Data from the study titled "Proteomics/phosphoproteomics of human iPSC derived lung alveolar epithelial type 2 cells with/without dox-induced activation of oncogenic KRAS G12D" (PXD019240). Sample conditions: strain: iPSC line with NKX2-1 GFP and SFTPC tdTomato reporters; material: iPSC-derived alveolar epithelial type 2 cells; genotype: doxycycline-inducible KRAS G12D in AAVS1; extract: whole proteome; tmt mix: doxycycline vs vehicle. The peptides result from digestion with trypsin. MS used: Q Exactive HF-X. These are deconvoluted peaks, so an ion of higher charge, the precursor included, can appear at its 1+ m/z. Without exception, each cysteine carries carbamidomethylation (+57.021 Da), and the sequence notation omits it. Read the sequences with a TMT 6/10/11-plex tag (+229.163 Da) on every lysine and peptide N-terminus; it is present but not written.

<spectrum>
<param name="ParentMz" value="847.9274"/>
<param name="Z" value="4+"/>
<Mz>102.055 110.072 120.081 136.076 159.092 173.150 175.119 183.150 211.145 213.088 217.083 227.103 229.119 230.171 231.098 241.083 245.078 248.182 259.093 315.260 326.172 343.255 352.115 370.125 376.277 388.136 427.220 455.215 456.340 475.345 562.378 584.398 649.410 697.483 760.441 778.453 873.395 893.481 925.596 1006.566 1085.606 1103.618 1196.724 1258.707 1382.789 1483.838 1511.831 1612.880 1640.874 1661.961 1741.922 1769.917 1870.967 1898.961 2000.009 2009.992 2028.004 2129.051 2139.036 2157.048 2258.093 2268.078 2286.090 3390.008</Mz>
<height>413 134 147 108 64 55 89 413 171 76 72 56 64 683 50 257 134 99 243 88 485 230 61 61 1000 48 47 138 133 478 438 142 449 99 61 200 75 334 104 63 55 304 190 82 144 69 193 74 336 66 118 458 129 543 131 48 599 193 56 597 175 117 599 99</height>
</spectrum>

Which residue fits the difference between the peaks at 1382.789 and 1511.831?
Gap of 129.042 observed, consistent with residue mass 129.043 for glutamate (E).

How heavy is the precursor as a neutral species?
Evaluating 4 × (m/z − 1.00728) gives 3387.680 Da.

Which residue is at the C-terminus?
K (lysine).

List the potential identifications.
LLQIIDRDGEEEEEEEEPLDESSVK
Certainty: 99%

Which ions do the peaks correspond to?
102.06,E immonium
183.15,internal PL-CO
211.15,internal PL
217.08,internal ES
227.10,internal EP
229.12,internal ID
230.17,cleaved tag
231.10,internal EE-CO
241.08,internal EE-H2O
245.08,internal DE
259.09,internal EE
315.26,a(1)
326.17,internal PLD
343.26,b(1)
370.13,internal EEE-H2O
376.28,y(1)
388.14,internal EEE
455.22,internal EPLD
456.34,b(2)
475.35,y(2)
562.38,y(3)
584.40,b(3)
649.41,y(4)
697.48,b(4)
760.44,y(5)-H2O
778.45,y(5)
893.48,y(6)
925.60,b(6)
1006.57,y(7)
1085.61,y(8)-H2O
1103.62,y(8)
1196.72,b(8)
1382.79,b(10)
1483.84,a(11)
1511.83,b(11)
1612.88,a(12)
1640.87,b(12)
1741.92,a(13)
1769.92,b(13)
1870.97,a(14)
1898.96,b(14)
2000.01,a(15)
2009.99,b(15)-H2O
2028.00,b(15)
2129.05,a(16)
2139.04,b(16)-H2O
2157.05,b(16)
2258.09,a(17)
2268.08,b(17)-H2O
2286.09,b(17)

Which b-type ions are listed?
b1, b2, b3, b4, b6, b8, b10, b11, b12, b13, b14, b15, b16 and b17.

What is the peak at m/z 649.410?
The m/z 649.410 peak is y(4), meaning the last 4 residues (SSVK), charge 1+.

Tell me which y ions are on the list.
y1, y2, y3, y4, y5, y6, y7 and y8.

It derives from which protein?
Beta-catenin-like protein 1 (CTNNBL1, Q8WYA6), residues 59 to 83.